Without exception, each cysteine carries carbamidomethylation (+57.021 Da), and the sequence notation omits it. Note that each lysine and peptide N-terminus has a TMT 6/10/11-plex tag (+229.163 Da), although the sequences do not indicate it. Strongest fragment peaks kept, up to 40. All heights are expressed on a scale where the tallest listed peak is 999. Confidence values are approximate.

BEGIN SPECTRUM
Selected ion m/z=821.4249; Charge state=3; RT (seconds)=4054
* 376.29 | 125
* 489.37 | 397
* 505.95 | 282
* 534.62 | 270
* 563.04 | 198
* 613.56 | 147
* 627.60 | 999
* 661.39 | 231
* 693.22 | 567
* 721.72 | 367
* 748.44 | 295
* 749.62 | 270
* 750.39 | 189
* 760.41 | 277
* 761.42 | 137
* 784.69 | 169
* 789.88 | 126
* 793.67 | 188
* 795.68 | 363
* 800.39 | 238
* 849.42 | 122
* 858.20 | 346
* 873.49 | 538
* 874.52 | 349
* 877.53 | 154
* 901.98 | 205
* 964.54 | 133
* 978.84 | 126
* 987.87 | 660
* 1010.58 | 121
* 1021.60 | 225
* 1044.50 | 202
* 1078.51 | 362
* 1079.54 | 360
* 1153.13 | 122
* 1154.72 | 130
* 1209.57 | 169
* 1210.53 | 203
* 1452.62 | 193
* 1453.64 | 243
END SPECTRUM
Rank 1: ALTSSALHGGEMGGSESGDLK (prob. 99%)
Mods: only the fixed ones | Mass error: +0.2 ppm | Explained intensity: 75%
Fragment assignments: 627.60 = b11^2+, 987.87 = b19^2+, 693.22 = b12^2+, 873.49 = b7, 489.37 = y2, 721.72 = b13^2+ or y20^3+, 795.68 = y14^2+, 1078.51 = y9, 874.52 = b7 iso1, 858.20 = b16^2+, 748.44 = y5, 505.95 = b8^2+, 760.41 = b6, 534.62 = b9^2+, 661.39 = y4, 1021.60 = y8, 1044.50 = b20^2+, 563.04 = b10^2+, 1452.62 = y13, 793.67 = b15^2+, 1209.57 = y10, 877.53 = y6, 761.42 = b6 iso1, 964.54 = y7, 376.29 = y1, 1010.58 = b8

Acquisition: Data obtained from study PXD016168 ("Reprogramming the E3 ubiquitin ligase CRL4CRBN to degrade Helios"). Sample origin: Homo sapiens. The sample: run type: fraction series; strain: Jurkat; material: cells; health: T-cell acute lymphoblastic leukemia cell line; time: 4 hours; tmt channels: vehicle (DMSO) x3, ALV1 1 µM, ALV2 1 µM; fraction: 2. Peptides were generated by digestion with trypsin. How were the spectra acquired? On Orbitrap Fusion Lumos, using CID. Fragment m/z values are accurate only to about 0.5.